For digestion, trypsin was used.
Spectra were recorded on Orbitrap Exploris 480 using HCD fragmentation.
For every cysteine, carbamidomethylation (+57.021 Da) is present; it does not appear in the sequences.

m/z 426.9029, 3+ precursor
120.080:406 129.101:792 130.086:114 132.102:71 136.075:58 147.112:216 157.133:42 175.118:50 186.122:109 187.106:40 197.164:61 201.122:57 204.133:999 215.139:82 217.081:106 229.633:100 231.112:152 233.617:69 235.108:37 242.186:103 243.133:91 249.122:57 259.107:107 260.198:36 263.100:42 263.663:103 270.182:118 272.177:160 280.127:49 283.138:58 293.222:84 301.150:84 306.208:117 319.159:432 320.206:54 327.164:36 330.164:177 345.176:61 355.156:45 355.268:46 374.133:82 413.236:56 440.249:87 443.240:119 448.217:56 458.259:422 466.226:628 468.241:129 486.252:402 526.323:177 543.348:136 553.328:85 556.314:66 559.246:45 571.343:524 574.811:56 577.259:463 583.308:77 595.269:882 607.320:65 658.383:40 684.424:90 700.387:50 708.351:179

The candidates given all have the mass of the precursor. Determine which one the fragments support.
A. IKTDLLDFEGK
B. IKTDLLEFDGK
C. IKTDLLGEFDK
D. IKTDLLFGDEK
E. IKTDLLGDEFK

Candidate B. b and y ions matched: 10 for A, 13 for B, 9 for C, 9 for D and 9 for E.

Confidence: 0.99
Assigned peaks:
* 204.133 = y2
* 595.269 = y5
* 129.101 = y1-H2O
* 466.226 = y4
* 571.343 = b5
* 577.259 = y5-H2O
* 319.159 = y3
* 458.259 = b4
* 120.080 = imm F
* 147.112 = y1
* 708.351 = y6
* 330.164 = internal TDL
* 543.348 = a5
* 130.086 = y1-NH3
* 186.122 = y2-H2O
* 217.081 = internal TD
* 242.186 = b2
* 229.633 = b4++
* 243.133 = internal LE
* 684.424 = b6
* 440.249 = b4-H2O
* 553.328 = b5-H2O
* 301.150 = y3-H2O
* 215.139 = internal LE-CO
* 583.308 = y10++
* 233.617 = y4++
* 345.176 = internal KTD
* 448.217 = y4-H2O
* 263.100 = internal FD
* 187.106 = y2-NH3
* 235.108 = internal FD-CO
* 327.164 = internal KTD-H2O